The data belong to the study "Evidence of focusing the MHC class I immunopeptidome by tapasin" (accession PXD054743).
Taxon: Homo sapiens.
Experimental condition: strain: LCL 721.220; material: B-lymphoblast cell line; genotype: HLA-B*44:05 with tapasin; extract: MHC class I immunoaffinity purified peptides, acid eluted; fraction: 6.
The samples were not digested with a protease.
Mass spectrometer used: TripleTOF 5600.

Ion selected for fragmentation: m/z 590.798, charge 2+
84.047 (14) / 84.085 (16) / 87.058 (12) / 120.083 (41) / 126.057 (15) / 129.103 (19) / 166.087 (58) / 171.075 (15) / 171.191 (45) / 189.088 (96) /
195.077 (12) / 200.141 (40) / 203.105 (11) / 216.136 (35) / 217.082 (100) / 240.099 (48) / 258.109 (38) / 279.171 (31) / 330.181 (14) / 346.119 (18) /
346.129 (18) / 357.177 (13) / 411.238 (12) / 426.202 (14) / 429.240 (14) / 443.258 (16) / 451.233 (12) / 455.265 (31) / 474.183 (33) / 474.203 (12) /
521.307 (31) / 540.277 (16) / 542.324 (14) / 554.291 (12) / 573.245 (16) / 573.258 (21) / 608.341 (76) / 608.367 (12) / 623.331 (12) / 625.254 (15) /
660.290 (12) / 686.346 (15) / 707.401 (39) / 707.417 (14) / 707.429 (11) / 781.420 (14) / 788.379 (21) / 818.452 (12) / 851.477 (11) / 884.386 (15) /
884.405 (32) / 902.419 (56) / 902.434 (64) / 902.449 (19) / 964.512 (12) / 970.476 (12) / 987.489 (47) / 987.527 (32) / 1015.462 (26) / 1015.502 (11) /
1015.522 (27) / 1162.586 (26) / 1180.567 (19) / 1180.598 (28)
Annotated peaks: y1 +F 166.087 | y2 +L 279.171 | y4 +KN 521.307 | y5 +S 608.341 | y6 +V 707.401 | y8 +EQ 964.512 | b2 +SE 217.082 | b3 +E 346.129 | b4 +Q 474.183 | b5 +V 573.245 | b6 +S 660.290 | b7 +K 788.379 | b8 +N 902.419 | b9 +L 1015.502 | y7-NH3 818.452 | b8-H2O 884.405 | a2 189.088 | internal SK 216.136 | internal EQ-H2O 240.099 | internal EQ 258.109 | internal EQV 357.177 | internal QVSK 443.258 | F immonium 120.083
Best hit: SEEQVSKNLF
Estimated confidence: 0.99
Formula: C51H81N13O19
Backbone bonds with an ion: 8 of 9
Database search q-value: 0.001
From protein: F-BAR domain only protein 1 (FCHO1, O14526)
Protein positions: 427-436
Neutral mass: 1179.581 Da
Order not fixed by the main ion series: S1-E2